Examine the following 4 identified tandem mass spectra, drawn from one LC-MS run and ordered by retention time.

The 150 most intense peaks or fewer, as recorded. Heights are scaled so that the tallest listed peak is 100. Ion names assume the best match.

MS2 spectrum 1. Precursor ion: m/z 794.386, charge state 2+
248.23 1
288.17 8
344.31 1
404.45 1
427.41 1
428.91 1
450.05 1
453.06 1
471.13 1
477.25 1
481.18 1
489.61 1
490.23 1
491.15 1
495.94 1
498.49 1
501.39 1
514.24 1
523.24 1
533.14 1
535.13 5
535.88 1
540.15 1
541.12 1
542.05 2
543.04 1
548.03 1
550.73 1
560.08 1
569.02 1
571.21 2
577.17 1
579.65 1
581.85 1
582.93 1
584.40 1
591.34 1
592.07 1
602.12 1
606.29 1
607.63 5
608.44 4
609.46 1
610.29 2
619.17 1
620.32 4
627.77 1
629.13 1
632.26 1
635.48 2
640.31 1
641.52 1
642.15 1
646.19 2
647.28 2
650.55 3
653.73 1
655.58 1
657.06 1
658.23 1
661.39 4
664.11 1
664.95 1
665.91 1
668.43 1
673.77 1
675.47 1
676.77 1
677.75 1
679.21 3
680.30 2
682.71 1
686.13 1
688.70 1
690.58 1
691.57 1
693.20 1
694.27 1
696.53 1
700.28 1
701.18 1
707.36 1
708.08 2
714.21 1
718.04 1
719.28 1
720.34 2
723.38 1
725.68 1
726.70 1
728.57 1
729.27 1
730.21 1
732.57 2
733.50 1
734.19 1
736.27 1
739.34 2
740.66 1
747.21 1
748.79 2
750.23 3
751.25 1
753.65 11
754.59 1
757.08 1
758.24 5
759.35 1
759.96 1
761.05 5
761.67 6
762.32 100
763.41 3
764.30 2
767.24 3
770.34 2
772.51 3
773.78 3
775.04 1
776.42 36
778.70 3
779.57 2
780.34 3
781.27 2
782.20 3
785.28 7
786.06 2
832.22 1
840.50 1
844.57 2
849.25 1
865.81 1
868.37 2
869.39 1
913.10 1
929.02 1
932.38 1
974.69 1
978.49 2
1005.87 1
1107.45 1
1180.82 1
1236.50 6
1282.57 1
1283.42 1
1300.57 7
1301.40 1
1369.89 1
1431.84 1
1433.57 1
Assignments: 288.17 is y2, 1300.57 is b8, 610.29 is b3, 868.37 is b5, 720.34 is y5, 1301.40 is b8 13C, 869.39 is b5 13C
Candidate: (tmt)-NHEEEM(ox)K(ac)DLR (90%)
Modifications: a TMT 6/10/11-plex tag on the N-terminus, oxidation on M6 and acetylation on K7 | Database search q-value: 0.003

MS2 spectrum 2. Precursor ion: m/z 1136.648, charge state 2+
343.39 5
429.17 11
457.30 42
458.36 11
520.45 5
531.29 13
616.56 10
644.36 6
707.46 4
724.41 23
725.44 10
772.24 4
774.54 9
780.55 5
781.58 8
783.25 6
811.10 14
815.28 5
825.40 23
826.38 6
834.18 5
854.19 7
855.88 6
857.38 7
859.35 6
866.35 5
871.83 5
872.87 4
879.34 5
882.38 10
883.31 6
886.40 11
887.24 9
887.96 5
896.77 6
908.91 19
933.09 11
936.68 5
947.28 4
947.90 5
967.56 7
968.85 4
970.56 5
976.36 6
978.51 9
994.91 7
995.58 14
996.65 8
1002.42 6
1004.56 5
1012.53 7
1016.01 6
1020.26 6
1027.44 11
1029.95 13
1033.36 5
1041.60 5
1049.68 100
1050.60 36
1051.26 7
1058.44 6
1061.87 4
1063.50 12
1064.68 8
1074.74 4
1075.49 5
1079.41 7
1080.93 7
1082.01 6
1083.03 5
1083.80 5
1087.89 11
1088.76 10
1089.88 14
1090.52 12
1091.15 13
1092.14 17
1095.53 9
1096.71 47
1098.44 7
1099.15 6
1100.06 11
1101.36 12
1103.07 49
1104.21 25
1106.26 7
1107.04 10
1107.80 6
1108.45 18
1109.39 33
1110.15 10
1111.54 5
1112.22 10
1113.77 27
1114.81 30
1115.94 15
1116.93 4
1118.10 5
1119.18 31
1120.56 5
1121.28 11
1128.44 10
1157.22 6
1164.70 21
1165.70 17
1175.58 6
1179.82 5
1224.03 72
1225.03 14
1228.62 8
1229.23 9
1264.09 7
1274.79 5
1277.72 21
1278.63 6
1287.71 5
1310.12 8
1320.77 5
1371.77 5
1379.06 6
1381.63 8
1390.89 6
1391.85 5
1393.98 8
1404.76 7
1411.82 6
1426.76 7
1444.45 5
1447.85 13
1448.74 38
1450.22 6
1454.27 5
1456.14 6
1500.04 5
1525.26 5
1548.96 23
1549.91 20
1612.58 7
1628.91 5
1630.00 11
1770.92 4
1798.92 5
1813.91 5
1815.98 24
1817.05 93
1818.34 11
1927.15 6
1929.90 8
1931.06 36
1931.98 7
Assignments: 1049.68 is y9, 1224.03 is b9, 457.30 is b2, 1050.60 is y9 13C, 1815.98 is y16, 724.41 is b4, 825.40 is b5, 1548.96 is y14, 1164.70 is y10, 1277.72 is y11, 1549.91 is y14 13C, 1165.70 is y10 13C, 995.58 is b7, 1225.03 is b9 13C, 1447.85 is y13, 531.29 is y5, 1090.52 is b8-18, 458.36 is b2 13C, 429.17 is a2, 886.40 is y8, 882.38 is b6, 725.44 is b4 13C, 978.51 is b7-17, 1929.90 is y17, 996.65 is b7 13C, 967.56 is a7, 826.38 is b5 13C, 1278.63 is y11 13C, 644.36 is y6, 883.31 is b6 13C, 1390.89 is y12, 1798.92 is y16-17, 343.39 is b1, 1628.91 is b12, 1391.85 is y12 13C, 707.46 is b4-17
Candidate: (tmt)-LNPK(ac)TGLIDYNQLALTAR (99%)
Modifications: a TMT 6/10/11-plex tag on the N-terminus and acetylation on K4 | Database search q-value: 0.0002

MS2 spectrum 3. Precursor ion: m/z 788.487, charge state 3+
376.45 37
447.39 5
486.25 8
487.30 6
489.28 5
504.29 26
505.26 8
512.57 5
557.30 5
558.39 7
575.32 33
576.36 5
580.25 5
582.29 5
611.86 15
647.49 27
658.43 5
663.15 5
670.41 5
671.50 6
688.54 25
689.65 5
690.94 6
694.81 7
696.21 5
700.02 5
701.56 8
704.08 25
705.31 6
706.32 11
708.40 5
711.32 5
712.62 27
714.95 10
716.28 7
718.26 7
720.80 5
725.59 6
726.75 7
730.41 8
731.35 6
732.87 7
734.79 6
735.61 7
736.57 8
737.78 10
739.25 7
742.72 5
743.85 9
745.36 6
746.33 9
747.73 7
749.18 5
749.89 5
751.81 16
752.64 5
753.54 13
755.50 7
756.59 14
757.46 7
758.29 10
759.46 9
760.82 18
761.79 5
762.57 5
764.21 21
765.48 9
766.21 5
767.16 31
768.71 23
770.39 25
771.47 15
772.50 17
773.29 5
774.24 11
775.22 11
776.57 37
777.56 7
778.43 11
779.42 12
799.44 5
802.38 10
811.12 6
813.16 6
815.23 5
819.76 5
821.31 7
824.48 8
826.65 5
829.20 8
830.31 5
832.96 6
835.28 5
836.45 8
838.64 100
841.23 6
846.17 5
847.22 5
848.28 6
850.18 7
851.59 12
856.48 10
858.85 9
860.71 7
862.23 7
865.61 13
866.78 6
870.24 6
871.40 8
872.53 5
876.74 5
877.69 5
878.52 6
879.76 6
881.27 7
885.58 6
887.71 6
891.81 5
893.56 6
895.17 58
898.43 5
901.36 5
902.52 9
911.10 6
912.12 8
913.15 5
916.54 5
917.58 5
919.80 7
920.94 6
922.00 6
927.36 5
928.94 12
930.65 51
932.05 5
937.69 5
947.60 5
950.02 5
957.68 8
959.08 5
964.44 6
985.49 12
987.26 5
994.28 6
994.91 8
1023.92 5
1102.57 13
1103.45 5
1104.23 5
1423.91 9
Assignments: 838.64 is b14^2, 895.17 is b15^2, 930.65 is b16^2, 376.45 is y1, 575.32 is y3, 647.49 is b11^2, 712.62 is b5 or y11-18^2, 504.29 is y2, 704.08 is b12^2, 688.54 is y4, 611.86 is b10^2, 778.43 is y12^2, 505.26 is y2 13C, 994.91 is b17^2, 957.68 is y6, 689.65 is y4 13C
Candidate: (tmt)-NPASLPLTQAALK(ac)VLAQK(tmt) (90%)
Modifications: a TMT 6/10/11-plex tag on the N-terminus, acetylation on K13 and a TMT 6/10/11-plex tag on K18 | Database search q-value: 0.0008

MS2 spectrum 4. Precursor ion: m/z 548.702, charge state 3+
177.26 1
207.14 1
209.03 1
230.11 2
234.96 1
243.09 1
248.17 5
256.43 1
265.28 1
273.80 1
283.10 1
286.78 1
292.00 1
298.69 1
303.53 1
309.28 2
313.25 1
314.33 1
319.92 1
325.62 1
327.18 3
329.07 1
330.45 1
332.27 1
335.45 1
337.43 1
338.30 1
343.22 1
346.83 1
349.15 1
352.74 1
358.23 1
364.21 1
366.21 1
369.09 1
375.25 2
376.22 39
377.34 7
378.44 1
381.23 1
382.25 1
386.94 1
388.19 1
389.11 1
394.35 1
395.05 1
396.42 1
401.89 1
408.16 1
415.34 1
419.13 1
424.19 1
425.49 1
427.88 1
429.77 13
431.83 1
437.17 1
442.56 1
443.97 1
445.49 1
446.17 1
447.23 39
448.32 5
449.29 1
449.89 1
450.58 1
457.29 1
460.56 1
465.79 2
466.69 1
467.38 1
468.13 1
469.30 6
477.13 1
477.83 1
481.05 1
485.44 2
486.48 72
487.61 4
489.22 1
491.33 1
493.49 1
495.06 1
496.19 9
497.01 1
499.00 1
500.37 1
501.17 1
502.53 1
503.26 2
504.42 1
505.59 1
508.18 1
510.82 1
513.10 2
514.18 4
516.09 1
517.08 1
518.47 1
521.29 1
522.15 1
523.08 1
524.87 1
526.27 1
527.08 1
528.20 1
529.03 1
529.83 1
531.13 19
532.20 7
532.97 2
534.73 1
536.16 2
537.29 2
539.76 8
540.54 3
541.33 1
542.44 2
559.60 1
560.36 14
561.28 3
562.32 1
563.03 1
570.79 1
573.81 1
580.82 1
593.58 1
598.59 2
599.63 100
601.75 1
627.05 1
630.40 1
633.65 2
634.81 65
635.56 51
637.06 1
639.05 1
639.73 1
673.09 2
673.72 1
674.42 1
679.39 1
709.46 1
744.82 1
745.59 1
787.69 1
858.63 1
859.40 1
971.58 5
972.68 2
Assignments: 599.63 is b9^2, 486.48 is b7^2, 634.81 is b10^2, 376.22 is y1, 447.23 is y2, 560.36 is y3, 429.77 is b6^2 or y6^2, 377.34 is y1 13C, 448.32 is y2 13C, 971.58 is b7, 561.28 is y3 13C, 542.44 is y3-18, 972.68 is b7 13C
Candidate: (tmt)-TMLVLALLLAK(tmt) (90%)
Modifications: a TMT 6/10/11-plex tag on the N-terminus and a TMT 6/10/11-plex tag on K11 | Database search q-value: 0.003

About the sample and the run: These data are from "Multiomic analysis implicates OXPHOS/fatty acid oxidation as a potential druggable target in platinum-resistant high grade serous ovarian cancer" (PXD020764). The sample is from Homo sapiens. Recorded for this sample: material: cells; health: high grade serous ovarian cancer; extract: acetyl-lysine peptide enrichment (acetylome); multiplexed conditions: cell line pairs (platinum-sensitive and resistant), carboplatin 8 h, 24 h or vehicle, plus bridge channel. Enzymatic digestion was performed using trypsin. Instrument: Orbitrap Fusion (fragmentation by CID). Expect fragment mass errors of up to 0.5 m/z.